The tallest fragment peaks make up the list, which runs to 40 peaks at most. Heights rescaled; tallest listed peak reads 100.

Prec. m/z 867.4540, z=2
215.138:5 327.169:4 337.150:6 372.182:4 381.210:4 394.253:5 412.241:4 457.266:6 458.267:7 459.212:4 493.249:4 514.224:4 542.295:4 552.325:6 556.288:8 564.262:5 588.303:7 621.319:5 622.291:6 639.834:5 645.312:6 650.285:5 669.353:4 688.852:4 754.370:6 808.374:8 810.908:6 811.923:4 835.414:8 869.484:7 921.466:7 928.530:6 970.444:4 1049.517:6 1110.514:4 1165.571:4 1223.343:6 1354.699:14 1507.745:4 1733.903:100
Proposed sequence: LLETIDQLYLEYAK and a sodium ion in place of a proton (+21.982 Da), position not fixed by the fragments
How sure: fairly confident
Fragment annotation:
y3 +YAK: 381.210
y5 +LE(na): 645.312
y6 +Y: 808.374
y7 +L: 921.466
y8 +Q: 1049.517
y12: 1507.745
y12++: 754.370
y13++ +L: 810.908
b4: 457.266
y4-H2O: 514.224
prec: 1733.903

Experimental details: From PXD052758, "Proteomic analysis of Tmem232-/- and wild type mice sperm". The sample was prepared from Mus musculus. The proteins had been digested by trypsin. Acquired on timsTOF Pro. Fragment m/z values are singly charged equivalents where a charge could be assigned, and as recorded otherwise.